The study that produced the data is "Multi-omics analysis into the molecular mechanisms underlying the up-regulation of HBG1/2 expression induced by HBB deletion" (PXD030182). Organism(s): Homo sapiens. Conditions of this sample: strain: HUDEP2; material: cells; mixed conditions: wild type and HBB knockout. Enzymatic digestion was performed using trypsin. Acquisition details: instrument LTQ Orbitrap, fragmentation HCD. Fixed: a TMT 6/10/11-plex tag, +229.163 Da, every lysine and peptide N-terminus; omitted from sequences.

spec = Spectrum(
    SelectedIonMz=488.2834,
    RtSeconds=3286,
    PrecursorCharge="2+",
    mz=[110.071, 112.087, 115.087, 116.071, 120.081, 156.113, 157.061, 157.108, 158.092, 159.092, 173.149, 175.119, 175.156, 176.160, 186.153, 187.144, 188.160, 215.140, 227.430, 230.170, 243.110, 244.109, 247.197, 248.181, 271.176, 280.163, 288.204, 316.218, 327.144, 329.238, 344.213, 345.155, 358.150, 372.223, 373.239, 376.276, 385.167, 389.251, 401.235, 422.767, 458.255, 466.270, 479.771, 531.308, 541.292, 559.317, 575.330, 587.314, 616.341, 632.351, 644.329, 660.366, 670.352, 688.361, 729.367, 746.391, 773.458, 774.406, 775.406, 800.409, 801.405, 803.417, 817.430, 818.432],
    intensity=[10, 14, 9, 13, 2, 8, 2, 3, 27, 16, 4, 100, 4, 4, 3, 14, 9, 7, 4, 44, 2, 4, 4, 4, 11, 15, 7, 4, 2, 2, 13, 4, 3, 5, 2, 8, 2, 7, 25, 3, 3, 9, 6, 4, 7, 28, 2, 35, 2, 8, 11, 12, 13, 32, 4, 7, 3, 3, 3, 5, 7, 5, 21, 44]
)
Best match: GGGWTLR (prob. 0.98)
Calculated monoisotopic mass: 974.5501 Da
Bond coverage: 5 of 6
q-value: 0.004
Precursor neutral mass: 974.552 Da
Specificity: one end was not made by the enzyme
Order not shown by the fragments: G1-G2
Identified fragments:
* 175.119 = y1
* 288.204 = y2
* 389.251 = y3
* 575.330 = y4
* 632.351 = y5
* 344.213 = b2
* 401.235 = b3
* 587.314 = b4
* 688.361 = b5
* 157.108 = y1-18
* 158.092 = y1-17
* 271.176 = y2-17
* 372.223 = y3-17
* 670.352 = b5-18
* 316.218 = a2
* 373.239 = a3
* 559.317 = a4
* 660.366 = a5
* 479.771 = prec-17^2
* 187.144 = TL-28 internal
* 215.140 = TL internal
* 244.109 = GW internal
* 327.144 = GWT-18 internal
* 345.155 = GWT internal
* 112.087 = imm(R-17)
* 159.092 = imm(W)
* 230.170 = tag ion